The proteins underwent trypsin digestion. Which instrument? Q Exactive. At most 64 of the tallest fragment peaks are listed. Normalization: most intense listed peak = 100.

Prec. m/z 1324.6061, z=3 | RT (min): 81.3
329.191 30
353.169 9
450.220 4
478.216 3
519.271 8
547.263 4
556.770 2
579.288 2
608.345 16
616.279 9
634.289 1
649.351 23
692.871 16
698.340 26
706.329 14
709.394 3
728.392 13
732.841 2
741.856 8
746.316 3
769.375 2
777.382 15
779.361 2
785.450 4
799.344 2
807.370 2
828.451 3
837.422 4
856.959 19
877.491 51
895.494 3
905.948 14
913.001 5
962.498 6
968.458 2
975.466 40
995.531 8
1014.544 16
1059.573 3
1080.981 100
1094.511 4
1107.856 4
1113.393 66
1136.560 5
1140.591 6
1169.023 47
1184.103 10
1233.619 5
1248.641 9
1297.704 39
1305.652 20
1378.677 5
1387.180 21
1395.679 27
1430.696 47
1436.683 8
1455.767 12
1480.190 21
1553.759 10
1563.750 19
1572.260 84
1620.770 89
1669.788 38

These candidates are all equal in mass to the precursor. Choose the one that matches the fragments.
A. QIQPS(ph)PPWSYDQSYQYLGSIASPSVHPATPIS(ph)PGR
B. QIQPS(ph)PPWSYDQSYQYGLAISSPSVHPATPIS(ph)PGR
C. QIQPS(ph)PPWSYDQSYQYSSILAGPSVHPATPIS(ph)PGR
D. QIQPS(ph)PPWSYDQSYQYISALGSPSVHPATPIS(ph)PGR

A
Count the b and y ions that match: 13 for A, 10 for B, 9 for C and 11 for D.

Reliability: almost certain, 99%
Matched peaks: 329.191 [y3] | 556.770 [y10^2] | 608.345 [y6-H3PO4] | 649.351 [y13-H3PO4^2] | 692.871 [y14-H3PO4^2] | 698.340 [y13^2] | 706.329 [y6] | 709.394 [y7-H3PO4] | 728.392 [y15-H3PO4^2] | 732.841 [y14-H2O^2] | 741.856 [y14^2] | 746.316 [int PPWSYD] | 777.382 [y15^2] | 807.370 [y7] | 828.451 [y17-H3PO4^2] | 856.959 [y18-H3PO4^2] | 877.491 [y9-H3PO4] | 905.948 [y18^2] | 962.498 [y19^2] | 975.466 [y9] | 1014.544 [y10-H3PO4] | 1094.511 [y10-H2O] | 1140.591 [y22-H3PO4^2] | 1184.103 [y23-H3PO4^2] | 1297.704 [y13-H3PO4] | 1305.652 [y25-H3PO4^2] | 1378.677 [y13-NH3] | 1387.180 [y26-H3PO4^2] | 1395.679 [y13] | 1430.696 [y27-H3PO4^2] | 1455.767 [y15-H3PO4] | 1553.759 [y15] | 1563.750 [y28-H2O^2] | 1572.260 [y29-H3PO4^2] | 1620.770 [y30-H3PO4^2] | 1669.788 [y30^2]